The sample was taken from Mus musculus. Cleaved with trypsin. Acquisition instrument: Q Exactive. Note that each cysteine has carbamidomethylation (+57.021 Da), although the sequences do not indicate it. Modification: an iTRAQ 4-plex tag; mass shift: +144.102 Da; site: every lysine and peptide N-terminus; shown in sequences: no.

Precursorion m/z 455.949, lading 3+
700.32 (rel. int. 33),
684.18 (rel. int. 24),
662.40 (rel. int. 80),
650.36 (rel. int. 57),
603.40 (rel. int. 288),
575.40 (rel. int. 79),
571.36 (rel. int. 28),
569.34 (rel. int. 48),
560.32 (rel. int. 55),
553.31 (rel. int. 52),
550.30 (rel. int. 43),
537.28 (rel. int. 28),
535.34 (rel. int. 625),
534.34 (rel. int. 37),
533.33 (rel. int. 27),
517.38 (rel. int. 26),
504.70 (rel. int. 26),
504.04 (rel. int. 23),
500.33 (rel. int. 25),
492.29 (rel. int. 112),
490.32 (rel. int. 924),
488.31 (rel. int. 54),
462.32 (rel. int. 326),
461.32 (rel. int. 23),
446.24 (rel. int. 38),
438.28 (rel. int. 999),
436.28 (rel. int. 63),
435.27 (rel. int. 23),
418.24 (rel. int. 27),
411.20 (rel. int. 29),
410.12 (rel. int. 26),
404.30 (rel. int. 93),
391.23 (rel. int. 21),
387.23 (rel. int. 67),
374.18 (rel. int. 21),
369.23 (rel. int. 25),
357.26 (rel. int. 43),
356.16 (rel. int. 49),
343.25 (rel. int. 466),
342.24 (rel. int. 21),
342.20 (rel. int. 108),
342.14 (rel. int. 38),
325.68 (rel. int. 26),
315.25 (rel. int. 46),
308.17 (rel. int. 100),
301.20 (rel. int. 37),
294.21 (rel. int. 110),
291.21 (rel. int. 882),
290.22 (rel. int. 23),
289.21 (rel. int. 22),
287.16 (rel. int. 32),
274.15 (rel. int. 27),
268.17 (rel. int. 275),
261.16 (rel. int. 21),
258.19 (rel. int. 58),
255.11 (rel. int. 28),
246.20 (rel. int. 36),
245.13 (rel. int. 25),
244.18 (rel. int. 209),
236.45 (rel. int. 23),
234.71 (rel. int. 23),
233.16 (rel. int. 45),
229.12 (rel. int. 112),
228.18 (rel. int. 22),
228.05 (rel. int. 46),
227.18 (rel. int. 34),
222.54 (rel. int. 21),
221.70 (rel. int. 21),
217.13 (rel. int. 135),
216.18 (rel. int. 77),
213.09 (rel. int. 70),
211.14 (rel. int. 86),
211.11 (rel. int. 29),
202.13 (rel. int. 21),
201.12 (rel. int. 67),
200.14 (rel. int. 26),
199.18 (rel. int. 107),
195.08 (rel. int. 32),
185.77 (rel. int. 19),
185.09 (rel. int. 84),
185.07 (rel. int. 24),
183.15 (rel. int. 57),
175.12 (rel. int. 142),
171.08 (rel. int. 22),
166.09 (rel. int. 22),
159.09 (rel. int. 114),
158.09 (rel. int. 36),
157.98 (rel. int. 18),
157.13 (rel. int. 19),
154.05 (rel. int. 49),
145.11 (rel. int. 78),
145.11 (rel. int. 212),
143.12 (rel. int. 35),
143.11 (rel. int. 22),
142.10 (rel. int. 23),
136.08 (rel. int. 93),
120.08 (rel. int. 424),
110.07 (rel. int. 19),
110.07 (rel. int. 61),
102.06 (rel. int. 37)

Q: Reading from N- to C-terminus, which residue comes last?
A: It is lysine (K).

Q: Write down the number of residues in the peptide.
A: The peptide has 9 residues.

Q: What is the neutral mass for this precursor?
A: A neutral mass of 1364.825 Da follows from (m/z − 1.00728) × 3.

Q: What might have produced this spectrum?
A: VVFLIDPFK
How sure: very high, 99%
Other possibilities: none in contention

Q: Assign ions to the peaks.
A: y2 438.28 | b3 490.32 | y1 291.21 | y3 535.34 | b2 343.25 | immonium F 120.08 | a3 462.32 | b4 603.40 | y3++ 268.17 | intact tag 145.11 | b1 244.18 | int(PF-CO) 217.13 | int(ID) 229.12 | int(LID) 342.20 | int(LI-CO) 199.18 | int(DP-CO) 185.09 | a4 575.40 | a1 216.18 | int(DP) 213.09 | int(ID-CO) 201.12 | y4 650.36 | a2 315.25 | int(FL-CO) 233.16 | int(LI) 227.18 | y4++ 325.68 | int(PF) 245.13 | int(FL) 261.16

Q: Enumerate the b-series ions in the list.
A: b1, b2, b3 and b4.

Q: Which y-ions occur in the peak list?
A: y1, y2, y3 and y4.

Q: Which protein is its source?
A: Steroid 17-alpha-hydroxylase/17,20 lyase (Cyp17a1, P27786), residues 481 to 489.

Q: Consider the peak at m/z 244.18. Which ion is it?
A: mz=244.18; ion=b1; description=the first residue (V), charge 1+